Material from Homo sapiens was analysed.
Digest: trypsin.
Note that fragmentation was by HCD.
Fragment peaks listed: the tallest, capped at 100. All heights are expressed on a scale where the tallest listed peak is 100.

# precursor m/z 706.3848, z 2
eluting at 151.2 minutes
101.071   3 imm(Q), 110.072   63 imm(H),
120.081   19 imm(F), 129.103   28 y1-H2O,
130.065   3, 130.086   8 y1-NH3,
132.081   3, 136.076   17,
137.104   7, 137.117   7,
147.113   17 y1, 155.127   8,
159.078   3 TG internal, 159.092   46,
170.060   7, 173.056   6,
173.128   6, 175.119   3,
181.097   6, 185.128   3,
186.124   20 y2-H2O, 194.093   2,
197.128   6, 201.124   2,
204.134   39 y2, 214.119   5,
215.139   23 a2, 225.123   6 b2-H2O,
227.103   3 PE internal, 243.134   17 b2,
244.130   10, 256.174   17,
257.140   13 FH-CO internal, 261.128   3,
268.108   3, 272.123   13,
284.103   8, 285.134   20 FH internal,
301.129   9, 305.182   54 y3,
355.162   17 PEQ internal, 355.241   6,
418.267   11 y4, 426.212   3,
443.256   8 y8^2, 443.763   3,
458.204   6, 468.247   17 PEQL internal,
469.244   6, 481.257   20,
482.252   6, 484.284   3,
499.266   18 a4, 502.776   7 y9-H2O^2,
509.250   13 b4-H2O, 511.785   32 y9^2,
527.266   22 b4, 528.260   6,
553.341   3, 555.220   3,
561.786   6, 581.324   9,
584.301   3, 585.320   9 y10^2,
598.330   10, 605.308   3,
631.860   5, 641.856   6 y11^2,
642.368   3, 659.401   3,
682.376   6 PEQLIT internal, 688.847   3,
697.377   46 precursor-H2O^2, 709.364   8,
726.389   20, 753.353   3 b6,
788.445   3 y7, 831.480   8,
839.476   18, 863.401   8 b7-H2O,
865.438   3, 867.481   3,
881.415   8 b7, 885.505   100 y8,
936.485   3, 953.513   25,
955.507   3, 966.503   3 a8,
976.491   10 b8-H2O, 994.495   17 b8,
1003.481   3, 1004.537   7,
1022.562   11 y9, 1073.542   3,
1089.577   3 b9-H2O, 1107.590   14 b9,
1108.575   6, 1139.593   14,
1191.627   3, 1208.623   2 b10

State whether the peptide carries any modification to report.
Yes. What should be reported: deamidation on Q1.

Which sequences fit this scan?
Q(deam)LFHPEQLITGK
Estimated probability: 85%
Alternative assignments: Q(deam)IFHPEQLITGK (10%)
The I/L forms fit the peaks equally well.

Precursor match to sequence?
Calculated m/z: 706.3826; error: +3.1 ppm.